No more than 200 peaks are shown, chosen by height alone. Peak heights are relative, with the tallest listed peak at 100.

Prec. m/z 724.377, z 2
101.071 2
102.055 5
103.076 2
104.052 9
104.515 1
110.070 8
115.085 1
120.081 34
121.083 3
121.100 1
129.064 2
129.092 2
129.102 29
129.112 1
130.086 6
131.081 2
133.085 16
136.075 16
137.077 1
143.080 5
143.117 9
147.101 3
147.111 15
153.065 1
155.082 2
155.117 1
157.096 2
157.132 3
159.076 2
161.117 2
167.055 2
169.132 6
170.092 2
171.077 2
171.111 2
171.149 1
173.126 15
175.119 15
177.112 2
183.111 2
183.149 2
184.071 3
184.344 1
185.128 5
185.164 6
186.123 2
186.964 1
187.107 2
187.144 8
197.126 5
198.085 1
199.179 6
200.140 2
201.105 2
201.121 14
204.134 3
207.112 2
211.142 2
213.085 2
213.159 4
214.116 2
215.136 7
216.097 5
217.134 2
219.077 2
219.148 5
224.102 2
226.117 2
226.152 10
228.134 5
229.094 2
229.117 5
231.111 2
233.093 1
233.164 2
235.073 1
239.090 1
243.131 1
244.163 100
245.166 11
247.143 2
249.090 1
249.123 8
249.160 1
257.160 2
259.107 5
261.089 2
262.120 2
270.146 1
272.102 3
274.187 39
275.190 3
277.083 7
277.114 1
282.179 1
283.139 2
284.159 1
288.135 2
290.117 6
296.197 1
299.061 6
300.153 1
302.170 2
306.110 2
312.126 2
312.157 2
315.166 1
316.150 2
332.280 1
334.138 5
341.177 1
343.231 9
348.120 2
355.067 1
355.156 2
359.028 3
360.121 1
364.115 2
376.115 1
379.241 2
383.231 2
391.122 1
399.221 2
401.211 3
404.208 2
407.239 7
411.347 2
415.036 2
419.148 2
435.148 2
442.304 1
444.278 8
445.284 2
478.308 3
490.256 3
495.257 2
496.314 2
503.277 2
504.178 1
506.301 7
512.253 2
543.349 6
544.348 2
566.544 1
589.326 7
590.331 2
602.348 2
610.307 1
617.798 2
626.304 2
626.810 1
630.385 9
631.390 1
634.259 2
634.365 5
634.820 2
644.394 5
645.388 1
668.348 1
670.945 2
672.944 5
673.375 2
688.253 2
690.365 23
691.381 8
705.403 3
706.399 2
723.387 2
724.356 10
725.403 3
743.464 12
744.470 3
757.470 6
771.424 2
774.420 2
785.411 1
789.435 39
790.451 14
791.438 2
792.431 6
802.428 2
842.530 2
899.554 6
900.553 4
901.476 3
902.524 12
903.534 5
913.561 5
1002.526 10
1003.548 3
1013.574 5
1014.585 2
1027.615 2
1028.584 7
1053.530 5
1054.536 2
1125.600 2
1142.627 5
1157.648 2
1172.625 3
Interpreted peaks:
  244.163 y2+
  129.102 y1-H2O+
  147.111 y1+
  743.464 y7+
  245.166 y2+ M+1
  226.152 y2-H2O+
  630.385 y6+
  343.231 y3+
  104.052 immonium M
  444.278 y4+
  130.086 y1-NH3+
  899.554 y9+
  543.349 y5+
  1013.574 y10+
  1142.627 y11+
  102.055 immonium E
  900.553 y9+ M+1
  744.470 y7+ M+1
  435.148 b4+
  544.348 y5+ M+1
  159.076 b2+
  1125.600 y11-NH3+
  445.284 y4+ M+1
  364.115 int SM[Oxidation]E
  131.081 a2+
  1014.585 y10+ M+1
  306.110 b3+
  688.253 b7-NH3+
  842.530 y8+
  631.390 y6+ M+1
Likeliest peptide: ASM[Oxidation]ENGVLSVTVPK 99%
Modified residues: oxidation on M3 | Elemental formula: C61H106N16O22S | Calculated monoisotopic mass: 1446.7388 Da | Explained intensity: 28% | Precursor neutral mass: 1446.739 Da

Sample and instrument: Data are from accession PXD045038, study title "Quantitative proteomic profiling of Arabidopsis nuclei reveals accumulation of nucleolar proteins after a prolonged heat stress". Organism of origin: Arabidopsis thaliana. The sample: strain: Col-0; material: seedling nuclei; time: 15-day-old seedlings; medium: MS medium with 1% sucrose; extract: nuclear protein extract. The protease used was trypsin. Acquired on Q Exactive Plus.